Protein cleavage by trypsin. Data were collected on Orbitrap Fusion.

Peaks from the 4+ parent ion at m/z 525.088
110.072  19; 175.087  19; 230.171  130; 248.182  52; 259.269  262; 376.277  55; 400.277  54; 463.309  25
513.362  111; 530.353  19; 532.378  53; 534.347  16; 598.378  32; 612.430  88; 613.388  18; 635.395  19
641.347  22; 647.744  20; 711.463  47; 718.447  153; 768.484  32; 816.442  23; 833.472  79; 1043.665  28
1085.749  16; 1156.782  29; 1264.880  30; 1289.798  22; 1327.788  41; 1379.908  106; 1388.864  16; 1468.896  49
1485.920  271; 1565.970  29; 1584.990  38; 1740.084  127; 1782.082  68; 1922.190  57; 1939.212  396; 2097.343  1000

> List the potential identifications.
* (tmt)-GLLVPVVK(tmt)N(deam)ADRK(tmt) (secure, 99%)

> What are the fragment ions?
376.277 y1+ | 532.378 y2+ | 718.447 y4+ | 833.472 y5+ | 1289.798 y7+ | 1388.864 y8+ | 1485.920 y9+ | 1584.990 y10+ | 400.277 b2+ | 513.362 b3+ | 612.430 b4+ | 1264.880 b8+ | 1379.908 b9+ | 1565.970 b11+ | 816.442 y5-NH3+ | 1468.896 y9-NH3+ | 2097.343 prec+ | 768.484 PVVK(tmt)N(deam) internal | 230.171 whole tag

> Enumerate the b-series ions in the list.
b2, b3, b4, b8, b9 and b11.

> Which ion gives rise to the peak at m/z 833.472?
The peak at m/z 833.472 comes from y5+, that is, the last 5 residues (NADRK), charge 1+.

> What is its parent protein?
Dihydrolipoyllysine-residue acetyltransferase component of pyruvate dehydrogenase complex (pdhC, P21883), residues 315 to 327.